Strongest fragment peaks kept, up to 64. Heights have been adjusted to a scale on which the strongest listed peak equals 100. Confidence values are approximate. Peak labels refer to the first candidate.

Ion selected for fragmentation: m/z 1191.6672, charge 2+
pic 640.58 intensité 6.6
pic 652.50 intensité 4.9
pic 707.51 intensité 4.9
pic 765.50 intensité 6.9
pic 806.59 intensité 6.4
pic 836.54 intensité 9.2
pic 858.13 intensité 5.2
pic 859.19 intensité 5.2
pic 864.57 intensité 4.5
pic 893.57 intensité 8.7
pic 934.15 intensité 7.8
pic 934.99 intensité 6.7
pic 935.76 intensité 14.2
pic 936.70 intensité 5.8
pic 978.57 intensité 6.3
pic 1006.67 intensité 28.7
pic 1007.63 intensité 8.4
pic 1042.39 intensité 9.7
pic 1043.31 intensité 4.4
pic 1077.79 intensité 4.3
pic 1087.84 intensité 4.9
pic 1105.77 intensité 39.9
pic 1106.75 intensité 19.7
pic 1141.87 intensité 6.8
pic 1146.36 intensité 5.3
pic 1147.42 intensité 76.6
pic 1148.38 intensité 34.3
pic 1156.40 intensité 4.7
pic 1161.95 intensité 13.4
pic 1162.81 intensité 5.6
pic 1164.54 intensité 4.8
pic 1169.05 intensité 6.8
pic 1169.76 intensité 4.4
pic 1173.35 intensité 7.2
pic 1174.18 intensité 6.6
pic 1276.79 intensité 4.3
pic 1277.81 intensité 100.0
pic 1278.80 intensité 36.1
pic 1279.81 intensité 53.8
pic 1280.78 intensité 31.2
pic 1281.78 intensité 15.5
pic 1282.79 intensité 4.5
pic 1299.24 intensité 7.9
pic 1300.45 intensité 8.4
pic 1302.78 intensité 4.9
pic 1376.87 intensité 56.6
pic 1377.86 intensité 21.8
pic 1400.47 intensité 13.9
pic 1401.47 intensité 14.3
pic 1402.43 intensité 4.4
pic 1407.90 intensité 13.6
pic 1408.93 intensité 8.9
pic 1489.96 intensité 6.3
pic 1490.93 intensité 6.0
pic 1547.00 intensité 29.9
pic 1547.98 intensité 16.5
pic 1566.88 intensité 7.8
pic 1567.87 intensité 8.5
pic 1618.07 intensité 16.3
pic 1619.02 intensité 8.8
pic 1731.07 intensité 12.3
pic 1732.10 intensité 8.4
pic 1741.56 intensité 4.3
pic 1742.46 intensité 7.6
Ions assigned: {"864.57": "y8", "978.57": "y9 +N", "1277.81": "y12 +PTT", "1376.87": "y13 +V", "1489.96": "y14 +I", "1547.00": "y15 +G", "1618.07": "y16 +A", "1731.07": "y17 +I", "1042.39": "y21++", "652.50": "b7", "765.50": "b8 +I", "836.54": "b9 +A", "893.57": "b10 +G", "1006.67": "b11 +I", "1105.77": "b12 +V", "1087.84": "b12-H2O", "1077.79": "a12", "1007.63": "b11 M+1", "1278.80": "y12 M+1", "1377.86": "y13 M+1", "1547.98": "y15 M+1", "1619.02": "y16 M+1", "1732.10": "y17 M+1"}
Interpretation: VAEPVGVIAGIVPTTNPTSTAIFK
Probability correct: 0.90
Formula: C109H180N26O33
Calculated monoisotopic mass: 2381.3206 Da
Cleavages seen: 9 of 23
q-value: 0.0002
Measured neutral mass: 2381.320 Da
Residues whose order the peaks leave open: V1-E3, P4-V7, P13-T15, P17-K24

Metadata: In terms of species, the sample is from Chlamydomonas reinhardtii. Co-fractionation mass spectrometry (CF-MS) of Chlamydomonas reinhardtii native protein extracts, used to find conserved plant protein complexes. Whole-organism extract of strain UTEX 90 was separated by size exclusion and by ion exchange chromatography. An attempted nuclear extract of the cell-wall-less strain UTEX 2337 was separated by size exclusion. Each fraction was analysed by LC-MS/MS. The proteins underwent trypsin digestion. Fragments were measured at unit resolution, so match them within 0.5 m/z.